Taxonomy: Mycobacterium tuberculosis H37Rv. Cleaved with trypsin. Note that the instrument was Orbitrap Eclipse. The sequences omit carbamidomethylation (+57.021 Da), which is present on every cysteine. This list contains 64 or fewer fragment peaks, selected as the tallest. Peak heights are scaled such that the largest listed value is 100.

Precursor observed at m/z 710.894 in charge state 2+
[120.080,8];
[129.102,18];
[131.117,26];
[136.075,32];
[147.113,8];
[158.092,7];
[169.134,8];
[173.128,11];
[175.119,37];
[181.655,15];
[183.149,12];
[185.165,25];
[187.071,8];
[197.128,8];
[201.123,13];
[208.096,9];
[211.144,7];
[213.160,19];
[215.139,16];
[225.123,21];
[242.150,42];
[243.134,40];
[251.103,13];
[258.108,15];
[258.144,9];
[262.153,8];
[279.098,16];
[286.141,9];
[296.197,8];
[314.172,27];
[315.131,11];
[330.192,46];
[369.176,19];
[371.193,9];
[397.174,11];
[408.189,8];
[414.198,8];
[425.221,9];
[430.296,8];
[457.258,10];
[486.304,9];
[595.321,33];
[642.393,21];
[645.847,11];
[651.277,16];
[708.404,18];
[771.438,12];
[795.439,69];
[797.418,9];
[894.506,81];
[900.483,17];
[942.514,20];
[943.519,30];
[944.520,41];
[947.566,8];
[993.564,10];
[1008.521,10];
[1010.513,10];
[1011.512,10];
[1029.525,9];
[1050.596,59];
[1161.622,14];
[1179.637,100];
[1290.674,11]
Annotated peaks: 175.119 -> y1+ +R, 262.153 -> y2+ +S, 595.321 -> y5+ +GLY, 708.404 -> y6+ +L, 795.439 -> y7+ +S, 894.506 -> y8+ +V, 1050.596 -> y10+ +GV, 1179.637 -> y11+ +E, 242.150 -> b2+ +IQ, 371.193 -> b3+ +E, 158.092 -> y1-NH3+, 408.189 -> y3-NH3+, 1161.622 -> y11-H2O+, 1290.674 -> y12-NH3+, 225.123 -> b2-NH3+, 173.128 -> internal-SL-CO, 187.071 -> internal-EG, 201.123 -> internal-SL, 251.103 -> internal-YS, 258.108 -> internal-QE, 258.144 -> internal-SLG, 286.141 -> internal-EGV, 315.131 -> internal-QEG, 414.198 -> internal-QEGV, 136.075 -> Imm-Y
Call: IQEGVVSLGLYSR
Conf.: 0.99
Modified residues: none | Formula: C63H105N17O20 | Explained intensity: 51% | From protein: Biotin-dependent acetyl-/propionyl-coenzyme A carboxylase beta5 subunit (accD5, P9WQH7) | Taxon: Mycobacterium tuberculosis | Neutral mass: 1419.773 Da | Order not shown by the fragments: I1-Q2, G4-V5, G9-Y11